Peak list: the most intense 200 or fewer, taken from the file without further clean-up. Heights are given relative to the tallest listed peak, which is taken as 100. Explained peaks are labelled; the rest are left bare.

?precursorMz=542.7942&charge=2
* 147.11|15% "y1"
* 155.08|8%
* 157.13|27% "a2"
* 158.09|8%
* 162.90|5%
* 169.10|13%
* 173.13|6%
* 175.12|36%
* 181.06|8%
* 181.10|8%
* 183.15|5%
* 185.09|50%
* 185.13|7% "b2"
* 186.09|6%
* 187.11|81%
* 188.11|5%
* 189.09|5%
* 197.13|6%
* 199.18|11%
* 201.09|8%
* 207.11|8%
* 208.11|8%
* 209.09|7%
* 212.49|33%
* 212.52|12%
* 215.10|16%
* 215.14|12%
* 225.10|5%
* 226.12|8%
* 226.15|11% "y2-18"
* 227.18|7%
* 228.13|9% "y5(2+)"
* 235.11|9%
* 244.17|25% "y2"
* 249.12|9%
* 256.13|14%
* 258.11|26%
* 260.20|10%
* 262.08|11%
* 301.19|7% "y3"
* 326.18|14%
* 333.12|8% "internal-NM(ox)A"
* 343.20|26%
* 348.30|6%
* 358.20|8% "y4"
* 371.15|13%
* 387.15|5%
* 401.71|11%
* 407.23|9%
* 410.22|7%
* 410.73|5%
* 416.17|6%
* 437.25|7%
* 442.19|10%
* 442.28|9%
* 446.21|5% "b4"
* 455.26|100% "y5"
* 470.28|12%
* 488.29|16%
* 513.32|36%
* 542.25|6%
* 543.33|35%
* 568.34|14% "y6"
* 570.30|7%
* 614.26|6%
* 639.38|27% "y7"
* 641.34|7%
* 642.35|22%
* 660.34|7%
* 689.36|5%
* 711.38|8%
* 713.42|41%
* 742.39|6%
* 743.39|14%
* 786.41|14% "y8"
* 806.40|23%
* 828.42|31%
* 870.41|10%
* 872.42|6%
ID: ALNM(ox)AIPGGPK, 99%
Explained intensity: 24%
Taxon: Homo sapiens
Neutral mass: 1083.574 Da
Order not shown by the fragments: A1-L2

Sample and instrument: This one is from Homo sapiens. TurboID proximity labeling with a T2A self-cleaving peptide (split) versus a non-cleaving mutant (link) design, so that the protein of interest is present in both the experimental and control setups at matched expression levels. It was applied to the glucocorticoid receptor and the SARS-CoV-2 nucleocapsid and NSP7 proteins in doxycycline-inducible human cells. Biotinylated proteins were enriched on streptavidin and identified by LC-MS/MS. Conditions of this sample: material: cells; extract: streptavidin pull-down of biotinylated proteins. The protease used was trypsin. The data come from Q Exactive HF. Note that fragments of known charge are reported as if singly charged.